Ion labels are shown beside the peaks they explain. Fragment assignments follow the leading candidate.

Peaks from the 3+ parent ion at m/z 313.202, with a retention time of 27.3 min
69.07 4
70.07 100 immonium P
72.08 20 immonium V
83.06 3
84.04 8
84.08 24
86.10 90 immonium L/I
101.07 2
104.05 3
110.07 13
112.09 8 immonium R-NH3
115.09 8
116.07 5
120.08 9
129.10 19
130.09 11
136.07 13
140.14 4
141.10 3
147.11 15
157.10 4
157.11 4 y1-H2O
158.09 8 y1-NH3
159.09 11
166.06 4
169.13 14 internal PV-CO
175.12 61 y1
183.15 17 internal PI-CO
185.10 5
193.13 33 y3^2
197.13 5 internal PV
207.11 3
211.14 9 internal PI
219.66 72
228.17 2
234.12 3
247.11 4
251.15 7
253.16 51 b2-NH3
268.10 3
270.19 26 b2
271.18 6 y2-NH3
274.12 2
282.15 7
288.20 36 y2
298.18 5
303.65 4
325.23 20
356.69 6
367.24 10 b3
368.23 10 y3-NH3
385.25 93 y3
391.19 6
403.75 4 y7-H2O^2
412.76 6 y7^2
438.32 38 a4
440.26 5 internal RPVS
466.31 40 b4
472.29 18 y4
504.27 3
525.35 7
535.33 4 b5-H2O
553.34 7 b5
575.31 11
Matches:
* IRPVSPIR [secure, 99%]
PTMs: none
Molecular formula: C42H76N14O10
Calculated mass: 936.5869 Da
Matched intensity: 68%
Backbone bonds with an ion: 7 of 7
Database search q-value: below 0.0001
Protein's organism: Mytilus edulis
Observed mass: 936.584 Da
Stretches of unproven order: none

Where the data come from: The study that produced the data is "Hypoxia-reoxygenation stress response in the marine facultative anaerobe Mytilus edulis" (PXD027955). Species: Mytilus edulis. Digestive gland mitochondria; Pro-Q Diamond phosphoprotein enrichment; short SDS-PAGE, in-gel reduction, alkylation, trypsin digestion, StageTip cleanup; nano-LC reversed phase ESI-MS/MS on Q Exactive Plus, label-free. The sample: material: digestive gland mitochondria; extract: phosphoprotein enrichment; treatment: hypoxia-reoxygenation (10 min anoxia, 15 min reoxygenation). Protein digestion was performed with trypsin.